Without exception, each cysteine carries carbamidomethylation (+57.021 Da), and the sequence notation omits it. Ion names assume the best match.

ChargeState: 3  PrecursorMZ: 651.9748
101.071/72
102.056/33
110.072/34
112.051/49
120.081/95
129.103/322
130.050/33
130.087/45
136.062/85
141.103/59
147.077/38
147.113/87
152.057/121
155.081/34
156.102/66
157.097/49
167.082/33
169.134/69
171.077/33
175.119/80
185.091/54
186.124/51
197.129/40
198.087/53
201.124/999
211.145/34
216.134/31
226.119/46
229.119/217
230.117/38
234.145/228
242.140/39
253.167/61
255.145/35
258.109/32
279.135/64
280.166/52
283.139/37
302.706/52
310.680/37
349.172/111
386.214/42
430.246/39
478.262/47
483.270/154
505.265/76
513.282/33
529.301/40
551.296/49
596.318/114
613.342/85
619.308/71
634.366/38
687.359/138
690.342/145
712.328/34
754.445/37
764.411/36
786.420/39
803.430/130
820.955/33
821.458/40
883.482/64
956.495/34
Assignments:
147.11: y1 +K
234.15: y2 +S
349.17: y3 +D
505.27: y5 +GV
619.31: y6 +N
690.34: y7 +A
803.43: y8 +L
229.12: b2 +DI
129.10: y1-H2O
130.09: y1-NH3
216.13: y2-H2O
201.12: a2
157.10: int(GV)
186.12: int(GK)
101.07: imm(Q)
Top hit: DIVDGKDS[Phospho]QILANGVDSK
Estimated probability: 0.90
Mass error: -3.4 ppm | Matched intensity: 50% | Bond coverage: 8 of 17 | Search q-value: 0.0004

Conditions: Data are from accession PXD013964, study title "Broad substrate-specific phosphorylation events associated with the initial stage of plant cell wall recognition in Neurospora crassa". This sample is of Neurospora crassa origin. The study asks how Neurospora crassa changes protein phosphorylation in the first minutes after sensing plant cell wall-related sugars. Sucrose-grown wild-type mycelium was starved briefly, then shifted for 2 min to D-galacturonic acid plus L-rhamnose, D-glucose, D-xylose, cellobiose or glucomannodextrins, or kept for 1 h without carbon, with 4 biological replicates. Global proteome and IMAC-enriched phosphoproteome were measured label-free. Conditions of this sample: strain: FGSC 2489; genotype: wild type; medium: Vogel's salts, pre-grown on 2% sucrose; treatment: glucomannodextrins; dose: 2 mM; time: 2 minute; extract: IMAC phosphopeptide enrichment. Proteolytic enzyme: trypsin. Note that the instrument was Q Exactive.